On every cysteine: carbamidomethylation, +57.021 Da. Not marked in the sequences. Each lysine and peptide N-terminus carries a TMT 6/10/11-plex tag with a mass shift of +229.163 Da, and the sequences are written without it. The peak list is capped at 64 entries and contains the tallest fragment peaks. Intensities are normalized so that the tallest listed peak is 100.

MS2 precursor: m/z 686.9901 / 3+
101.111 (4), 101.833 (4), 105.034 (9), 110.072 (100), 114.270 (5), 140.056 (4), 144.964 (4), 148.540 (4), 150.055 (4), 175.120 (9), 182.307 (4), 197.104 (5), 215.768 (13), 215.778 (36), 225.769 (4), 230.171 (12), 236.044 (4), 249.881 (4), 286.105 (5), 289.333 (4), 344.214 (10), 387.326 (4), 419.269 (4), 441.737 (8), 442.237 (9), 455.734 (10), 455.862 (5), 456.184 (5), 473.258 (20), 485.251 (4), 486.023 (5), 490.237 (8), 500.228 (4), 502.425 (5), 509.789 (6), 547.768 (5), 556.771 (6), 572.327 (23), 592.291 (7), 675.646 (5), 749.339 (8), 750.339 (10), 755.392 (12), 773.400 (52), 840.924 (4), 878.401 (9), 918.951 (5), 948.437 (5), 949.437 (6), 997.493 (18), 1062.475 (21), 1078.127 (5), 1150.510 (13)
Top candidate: NEVNSHSNAQCVSNNR 0.99
Monoisotopic mass: 2057.9500 Da | Backbone bonds with an ion: 10 of 15 | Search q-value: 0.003 | Protein: Pericentriolar material 1 protein (PCM1, Q15154) | Protein's organism: Homo sapiens | Measured neutral mass: 2057.948 Da | Order not shown by the fragments: N4-S5, A9-Q10, C11-V12, S13-N15
Assigned peaks:
  175.120 y1
  490.237 y4
  749.339 y6
  948.437 y8
  1062.475 y9
  344.214 b1
  473.258 b2
  572.327 b3
  773.400 b5
  455.734 b6(2+)
  997.493 b7
  755.392 b5-H2O
  110.072 imm H
  230.171 intact tag
  949.437 y8 13C

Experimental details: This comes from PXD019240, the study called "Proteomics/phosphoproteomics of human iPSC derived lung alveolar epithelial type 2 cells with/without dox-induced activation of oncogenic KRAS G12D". The sample was sourced from Homo sapiens. The sample: strain: iPSC line with NKX2-1 GFP and SFTPC tdTomato reporters; material: iPSC-derived alveolar epithelial type 2 cells; genotype: doxycycline-inducible KRAS G12D in AAVS1; extract: whole proteome; tmt mix: doxycycline vs vehicle. Digested with trypsin. Acquisition instrument: Q Exactive HF-X. Charge deconvolution was applied to those fragments whose charge was readable.